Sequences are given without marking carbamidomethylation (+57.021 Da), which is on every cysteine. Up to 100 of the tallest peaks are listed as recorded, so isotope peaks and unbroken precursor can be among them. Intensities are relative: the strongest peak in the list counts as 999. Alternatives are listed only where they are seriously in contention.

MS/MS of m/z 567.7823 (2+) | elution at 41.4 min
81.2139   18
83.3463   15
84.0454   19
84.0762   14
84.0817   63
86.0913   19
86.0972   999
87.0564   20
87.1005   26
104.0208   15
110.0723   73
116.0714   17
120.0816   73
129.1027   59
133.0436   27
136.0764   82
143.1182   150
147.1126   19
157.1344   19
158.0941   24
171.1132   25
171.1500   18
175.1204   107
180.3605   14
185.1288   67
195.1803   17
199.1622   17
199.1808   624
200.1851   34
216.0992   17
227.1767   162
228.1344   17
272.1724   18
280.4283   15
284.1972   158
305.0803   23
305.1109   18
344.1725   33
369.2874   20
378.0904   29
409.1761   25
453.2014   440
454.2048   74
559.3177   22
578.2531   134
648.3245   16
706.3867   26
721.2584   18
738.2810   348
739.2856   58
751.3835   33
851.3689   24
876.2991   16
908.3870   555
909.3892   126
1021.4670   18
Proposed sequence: LIGICGCWR, very high
Modifications: only the fixed ones
Molecular formula: C49H79N15O12S2
Backbone bonds with an ion: 6 of 8
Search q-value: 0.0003
Organism: Sordaria macrospora
Residues the ladder does not order: G6-W8
Ion assignments: 175.1204 [y1+ +R], 578.2531 [y4+ +GCW], 738.2810 [y5+ +C], 851.3689 [y6+ +I], 908.3870 [y7+ +G], 1021.4670 [y8+ +I], 227.1767 [b2+ +LI], 284.1972 [b3+ +G], 158.0941 [y1-NH3+], 344.1725 [y2-NH3+], 721.2584 [y5-NH3+], 199.1808 [a2+], 143.1182 [internal IG-CO], 171.1132 [internal IG], 378.0904 [internal CGC], 86.0972 [imm(L/I)], 133.0436 [imm(C(cam))], 87.1005 [imm(L/I) isotope], 200.1851 [a2+ isotope], 739.2856 [y5+ isotope], 909.3892 [y7+ isotope]

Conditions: The sample was prepared from Sordaria macrospora. Recorded for this sample: genotype: wild type; medium: SWG medium. For digestion, trypsin was used. Fragmentation: HCD; instrument: Q Exactive HF.